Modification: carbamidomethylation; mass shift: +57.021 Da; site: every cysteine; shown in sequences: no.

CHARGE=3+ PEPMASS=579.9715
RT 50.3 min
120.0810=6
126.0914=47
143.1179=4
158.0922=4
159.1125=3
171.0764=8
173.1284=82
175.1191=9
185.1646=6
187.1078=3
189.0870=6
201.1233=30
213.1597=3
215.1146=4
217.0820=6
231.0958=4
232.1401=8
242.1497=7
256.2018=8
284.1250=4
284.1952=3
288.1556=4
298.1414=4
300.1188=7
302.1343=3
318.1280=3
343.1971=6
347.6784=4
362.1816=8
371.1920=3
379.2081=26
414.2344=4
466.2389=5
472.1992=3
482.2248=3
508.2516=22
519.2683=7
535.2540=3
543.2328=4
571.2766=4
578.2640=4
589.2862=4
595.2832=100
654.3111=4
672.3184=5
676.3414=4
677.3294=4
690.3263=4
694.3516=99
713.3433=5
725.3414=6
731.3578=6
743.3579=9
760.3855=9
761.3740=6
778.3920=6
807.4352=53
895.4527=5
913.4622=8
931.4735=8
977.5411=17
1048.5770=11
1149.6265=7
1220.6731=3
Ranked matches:
- SLSTEATAK(ac)IVSEFGR	0.99
Modified residues: acetylation on K9
Monoisotopic mass: 1736.8945 Da
Matched peaks: 120.0810 imm F; 126.0914 imm K(ac)-NH3; 143.1179 imm K(ac); 158.0922 y1-NH3; 159.1125 int. VS-CO; 171.0764 int. ST-H2O; 173.1284 a2; 175.1191 y1; 185.1646 int. IV-CO; 187.1078 int. VS; 189.0870 int. ST; 201.1233 b2; 213.1597 int. IV; 215.1146 y2-NH3; 217.0820 int. SE; 231.0958 int. TE; 232.1401 y2; 242.1497 int. AK(ac); 256.2018 int. K(ac)I-CO; 284.1250 int. TEA-H2O; 284.1952 int. K(ac)I; 288.1556 b3; 298.1414 y5(2+); 300.1188 int. STE-H2O; 302.1343 int. TEA; 318.1280 int. STE; 343.1971 int. TAK(ac); 347.6784 y6(2+); 362.1816 y3-NH3; 371.1920 b4-H2O; 379.2081 y3; 414.2344 int. ATAK(ac); 466.2389 b9(2+); 508.2516 y4; 571.2766 b6-H2O; 589.2862 b6; 595.2832 y5; 672.3184 b7-H2O; 676.3414 y6-H2O; 677.3294 y6-NH3; 690.3263 b7; 694.3516 y6; 743.3579 b8-H2O; 760.3855 y14-H2O(2+); 761.3740 b8; 807.4352 y7; 913.4622 b9-H2O; 931.4735 b9; 977.5411 y8; 1048.5770 y9; 1149.6265 y10; 1220.6731 y11

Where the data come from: Recorded for this sample: method: data-dependent acquisition. The digest was prepared with trypsin. Fragmented using HCD.